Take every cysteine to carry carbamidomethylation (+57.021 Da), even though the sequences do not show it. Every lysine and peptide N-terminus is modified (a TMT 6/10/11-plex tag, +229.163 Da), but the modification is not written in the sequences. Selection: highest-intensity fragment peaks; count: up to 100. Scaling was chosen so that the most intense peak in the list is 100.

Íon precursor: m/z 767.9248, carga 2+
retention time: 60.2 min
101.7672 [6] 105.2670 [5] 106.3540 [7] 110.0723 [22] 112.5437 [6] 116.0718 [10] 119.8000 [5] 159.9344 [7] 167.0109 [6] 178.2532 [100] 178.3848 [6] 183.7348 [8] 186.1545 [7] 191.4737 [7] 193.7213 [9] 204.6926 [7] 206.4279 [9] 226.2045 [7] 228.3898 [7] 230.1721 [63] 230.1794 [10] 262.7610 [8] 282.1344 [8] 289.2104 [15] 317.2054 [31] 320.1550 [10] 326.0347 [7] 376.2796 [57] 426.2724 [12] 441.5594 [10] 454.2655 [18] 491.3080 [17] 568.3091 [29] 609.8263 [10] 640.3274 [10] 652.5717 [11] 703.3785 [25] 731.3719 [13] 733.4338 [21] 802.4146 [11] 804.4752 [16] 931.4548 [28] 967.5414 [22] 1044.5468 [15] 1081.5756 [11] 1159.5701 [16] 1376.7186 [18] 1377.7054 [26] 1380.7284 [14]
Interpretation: SHNYAELDK (prob. 0.99)
Chemical formula: C62[13C]8H109N15[15N]2O21; Theoretical neutral mass: 1533.8193 Da; Error: +10.3 ppm; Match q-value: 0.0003; From protein: Mycofactocin maturase MftC (Dhaf_3352, B8G2M0); Location: 185-193; Protein's organism: Desulfitobacterium hafniense; Observed mass: 1533.835 Da; Peptide ends: one end was not made by the enzyme
Assigned peaks: y1+ at 376.2796, y2+ at 491.3080, y4+ at 733.4338, y5+ at 804.4752, y6+ at 967.5414, y7+ at 1081.5756, y8++ at 609.8263, b1+ at 317.2054, b2+ at 454.2655, b3+ at 568.3091, b4+ at 731.3719, b5+ at 802.4146, b6+ at 931.4548, b7+ at 1044.5468, b8+ at 1159.5701, a1+ at 289.2104, a2+ at 426.2724, a4+ at 703.3785, H immonium at 110.0723, cleaved tag at 230.1721

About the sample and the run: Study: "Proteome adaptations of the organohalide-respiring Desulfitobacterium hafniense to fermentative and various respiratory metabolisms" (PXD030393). The material is from Desulfitobacterium hafniense DCB-2. Sample conditions: strain: DCB-2; material: cells; extract: OFF-Gel peptide fraction; fraction: 05. Peptides were generated by digestion with trypsin. Run on Orbitrap Fusion Lumos, fragmented with HCD.